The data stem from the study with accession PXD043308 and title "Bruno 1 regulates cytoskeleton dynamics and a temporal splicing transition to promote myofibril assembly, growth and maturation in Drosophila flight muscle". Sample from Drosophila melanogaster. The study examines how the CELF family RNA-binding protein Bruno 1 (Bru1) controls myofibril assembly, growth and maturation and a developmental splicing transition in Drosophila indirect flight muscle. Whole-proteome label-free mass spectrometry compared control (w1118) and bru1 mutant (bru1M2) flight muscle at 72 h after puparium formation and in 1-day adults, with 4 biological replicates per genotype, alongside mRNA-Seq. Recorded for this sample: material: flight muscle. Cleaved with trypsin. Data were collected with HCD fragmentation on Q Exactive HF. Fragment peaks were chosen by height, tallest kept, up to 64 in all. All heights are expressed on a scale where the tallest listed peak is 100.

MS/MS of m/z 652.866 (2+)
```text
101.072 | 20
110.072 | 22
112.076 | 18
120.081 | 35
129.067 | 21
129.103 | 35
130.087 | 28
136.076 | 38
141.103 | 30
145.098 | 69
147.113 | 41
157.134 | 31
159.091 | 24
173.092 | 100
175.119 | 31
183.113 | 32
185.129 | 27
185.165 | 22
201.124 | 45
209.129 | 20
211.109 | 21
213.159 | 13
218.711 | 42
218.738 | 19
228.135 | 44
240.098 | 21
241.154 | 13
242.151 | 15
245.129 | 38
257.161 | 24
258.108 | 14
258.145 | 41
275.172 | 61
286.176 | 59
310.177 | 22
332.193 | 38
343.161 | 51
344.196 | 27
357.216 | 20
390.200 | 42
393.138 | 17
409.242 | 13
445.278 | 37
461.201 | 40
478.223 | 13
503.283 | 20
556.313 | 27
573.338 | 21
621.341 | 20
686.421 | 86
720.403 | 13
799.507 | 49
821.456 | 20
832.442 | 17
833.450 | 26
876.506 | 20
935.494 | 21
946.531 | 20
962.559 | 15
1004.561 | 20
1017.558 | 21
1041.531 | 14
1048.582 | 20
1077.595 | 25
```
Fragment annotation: y1 at 147.113, y2 at 275.172, y3 at 332.193, y4 at 445.278, y5 at 573.338, y6 at 686.421, y7 at 799.507, y9 at 1077.595, b2 at 228.135, b3 at 343.161, y1-H2O at 129.103, y1-NH3 at 130.087, y2-H2O at 257.161, y2-NH3 at 258.145, y5-NH3 at 556.313, b2-NH3 at 211.109, int. NDY at 393.138, imm. Q at 101.072, imm. Y at 136.076
Ranked matches:
1. LNDYILQLGQK (prob. 99%)
PTMs: none; Molecular formula: C59H97N15O18; Calculated monoisotopic mass: 1303.7136 Da; Share of listed intensity explained: 37%; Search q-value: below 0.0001; Protein match: SD07787p (Mipep, Q8T8Q1); Protein positions: 189-199; Order not shown by the fragments: L1-N2
Likely interfering peptide: EQLNSLMTTLR [z=2] - y1 at 175.119, b2 at 258.108, y5 at 621.341, y7 at 821.456, y8 at 935.494, y9 at 1048.582